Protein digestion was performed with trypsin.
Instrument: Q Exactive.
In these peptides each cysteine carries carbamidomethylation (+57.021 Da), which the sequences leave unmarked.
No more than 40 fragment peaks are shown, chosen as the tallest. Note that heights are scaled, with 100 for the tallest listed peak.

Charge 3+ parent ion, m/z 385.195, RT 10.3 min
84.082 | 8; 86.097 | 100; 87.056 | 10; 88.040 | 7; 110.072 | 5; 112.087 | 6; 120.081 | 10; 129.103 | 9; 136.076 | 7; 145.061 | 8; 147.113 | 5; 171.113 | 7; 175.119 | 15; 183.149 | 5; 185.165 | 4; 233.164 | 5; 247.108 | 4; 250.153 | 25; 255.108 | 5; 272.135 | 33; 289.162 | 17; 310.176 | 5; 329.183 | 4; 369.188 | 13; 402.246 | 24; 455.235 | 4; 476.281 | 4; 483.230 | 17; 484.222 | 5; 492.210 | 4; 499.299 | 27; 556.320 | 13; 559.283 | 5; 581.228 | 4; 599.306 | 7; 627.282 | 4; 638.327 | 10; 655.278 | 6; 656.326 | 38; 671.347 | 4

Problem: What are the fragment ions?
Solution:
86.097	imm. L/I
87.056	imm. N
88.040	imm. D
112.087	imm. R-NH3
175.119	y(1)
250.153	y(4)^2+
255.108	b(2)-NH3
272.135	b(2)
289.162	y(2)
369.188	b(3)
402.246	y(3)
455.235	a(4)
483.230	b(4)
499.299	y(4)
556.320	y(5)
581.228	b(5)-NH3
627.282	a(6)
655.278	b(6)
671.347	y(6)

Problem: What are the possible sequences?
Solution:
  RDPNN(+0.98)GPLNR - 0.99

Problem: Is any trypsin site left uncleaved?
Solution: 1, after R1.